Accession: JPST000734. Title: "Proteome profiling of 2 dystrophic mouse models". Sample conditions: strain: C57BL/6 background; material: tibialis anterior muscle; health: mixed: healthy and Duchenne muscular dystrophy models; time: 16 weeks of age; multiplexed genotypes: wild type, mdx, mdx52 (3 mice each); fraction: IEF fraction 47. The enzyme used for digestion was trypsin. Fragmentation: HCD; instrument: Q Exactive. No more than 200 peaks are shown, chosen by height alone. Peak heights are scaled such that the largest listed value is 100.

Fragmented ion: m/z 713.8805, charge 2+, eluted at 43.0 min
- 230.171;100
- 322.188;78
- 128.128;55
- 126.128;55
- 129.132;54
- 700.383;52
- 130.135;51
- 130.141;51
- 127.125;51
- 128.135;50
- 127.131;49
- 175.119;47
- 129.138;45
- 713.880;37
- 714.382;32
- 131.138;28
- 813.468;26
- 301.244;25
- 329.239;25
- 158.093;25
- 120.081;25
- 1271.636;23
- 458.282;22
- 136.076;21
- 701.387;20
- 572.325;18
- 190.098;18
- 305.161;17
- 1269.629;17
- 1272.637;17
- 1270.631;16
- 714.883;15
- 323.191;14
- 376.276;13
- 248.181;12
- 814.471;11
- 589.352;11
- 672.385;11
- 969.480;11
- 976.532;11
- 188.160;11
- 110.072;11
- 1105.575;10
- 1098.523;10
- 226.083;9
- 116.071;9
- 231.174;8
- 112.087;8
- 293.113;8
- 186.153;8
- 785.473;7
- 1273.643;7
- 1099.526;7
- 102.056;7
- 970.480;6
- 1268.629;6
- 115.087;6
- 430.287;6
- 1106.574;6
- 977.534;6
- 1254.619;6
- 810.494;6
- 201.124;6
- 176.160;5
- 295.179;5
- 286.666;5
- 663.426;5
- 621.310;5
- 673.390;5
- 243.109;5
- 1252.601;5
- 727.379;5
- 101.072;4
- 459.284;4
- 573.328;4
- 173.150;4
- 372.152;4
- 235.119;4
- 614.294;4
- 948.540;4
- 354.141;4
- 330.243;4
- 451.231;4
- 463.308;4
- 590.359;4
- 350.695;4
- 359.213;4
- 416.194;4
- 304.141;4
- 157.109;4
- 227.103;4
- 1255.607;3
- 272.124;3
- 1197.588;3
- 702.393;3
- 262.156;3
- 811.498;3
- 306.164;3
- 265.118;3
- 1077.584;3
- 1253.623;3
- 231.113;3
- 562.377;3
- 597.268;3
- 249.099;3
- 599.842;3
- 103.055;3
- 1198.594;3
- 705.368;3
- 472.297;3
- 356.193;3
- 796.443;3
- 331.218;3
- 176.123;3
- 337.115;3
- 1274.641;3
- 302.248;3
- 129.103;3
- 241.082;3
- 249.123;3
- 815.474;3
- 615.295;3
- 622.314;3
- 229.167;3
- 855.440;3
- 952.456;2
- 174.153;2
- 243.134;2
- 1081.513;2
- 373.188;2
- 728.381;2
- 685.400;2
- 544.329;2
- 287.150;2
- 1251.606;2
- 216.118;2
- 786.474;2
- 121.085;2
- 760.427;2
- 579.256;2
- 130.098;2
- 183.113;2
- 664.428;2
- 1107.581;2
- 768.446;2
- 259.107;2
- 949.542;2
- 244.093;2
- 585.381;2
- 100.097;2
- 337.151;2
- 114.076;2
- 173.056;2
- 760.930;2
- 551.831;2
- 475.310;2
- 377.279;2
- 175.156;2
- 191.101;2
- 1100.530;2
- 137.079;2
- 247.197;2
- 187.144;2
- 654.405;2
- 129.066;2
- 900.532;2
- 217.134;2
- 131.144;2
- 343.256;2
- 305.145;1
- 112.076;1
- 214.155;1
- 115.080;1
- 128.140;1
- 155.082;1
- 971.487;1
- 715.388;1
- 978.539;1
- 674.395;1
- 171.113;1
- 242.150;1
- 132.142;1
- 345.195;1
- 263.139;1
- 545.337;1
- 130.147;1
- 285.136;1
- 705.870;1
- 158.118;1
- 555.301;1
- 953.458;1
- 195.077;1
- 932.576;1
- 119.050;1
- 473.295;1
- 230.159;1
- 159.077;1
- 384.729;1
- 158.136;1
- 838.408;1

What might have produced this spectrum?
[TMT6plex]-VENQIYEFR, 0.99

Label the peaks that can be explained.
101.072: imm Q, 102.056: imm E, 112.087: imm R-17, 120.081: imm F, 121.085: imm F+i, 126.128: reporter ion, 127.125: reporter ion, 127.131: reporter ion, 128.128: reporter ion, 128.135: reporter ion, 128.140: reporter ion, 129.132: reporter ion, 129.138: reporter ion, 130.135: reporter ion, 130.141: reporter ion, 130.147: reporter ion, 131.138: reporter ion, 131.144: reporter ion, 132.142: reporter ion+i, 136.076: imm Y, 137.079: imm Y+i, 157.109: y1-18, 158.093: y1-17, 175.119: y1, 176.123: y1+i, 214.155: QI-28 internal, 226.083: EN-18 internal, 230.171: cleaved tag, 231.174: cleaved tag+i, 242.150: QI internal, 243.109: NQ internal, 244.093: EN internal, 265.118: YE-28 internal, 293.113: YE internal, 301.244: a1, 302.248: a1+i, 305.161: y2-17, 306.164: y2-17+i, 322.188: y2, 323.191: y2+i, 329.239: b1, 330.243: b1+i, 354.141: ENQ-18 internal, 356.193: NQI internal, 372.152: ENQ internal, 430.287: a2, 451.231: y3, 458.282: b2, 459.284: b2+i, 544.329: a3, 545.337: a3+i, 555.301: b3-17, 572.325: b3, 573.328: b3+i, 597.268: y4-17, 614.294: y4, 615.295: y4+i, 672.385: a4, 673.390: a4+i, 674.395: a4+2i, 700.383: b4, 701.387: b4+i, 702.393: b4+2i, 705.368: parent-17^2, 705.870: parent-17^2+i, 713.880: parent^2, 714.382: parent^2+i, 714.883: parent^2+2i, 715.388: parent^2+3i, 727.379: y5, 728.381: y5+i, 785.473: a5, 786.474: a5+i, 796.443: b5-17, 813.468: b5, 814.471: b5+i, 815.474: b5+2i, 838.408: y6-17, 855.440: y6, 948.540: a6, 949.542: a6+i, 952.456: y7-17, 953.458: y7-17+i, 969.480: y7, 970.480: y7+i, 971.487: y7+2i, 976.532: b6, 977.534: b6+i, 978.539: b6+2i, 1077.584: a7, 1098.523: y8, 1099.526: y8+i, 1100.530: y8+2i, 1105.575: b7, 1106.574: b7+i, 1107.581: b7+2i

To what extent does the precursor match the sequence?
From the calculated m/z, 713.8800, an error of +0.6 ppm follows.

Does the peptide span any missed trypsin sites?
No, none.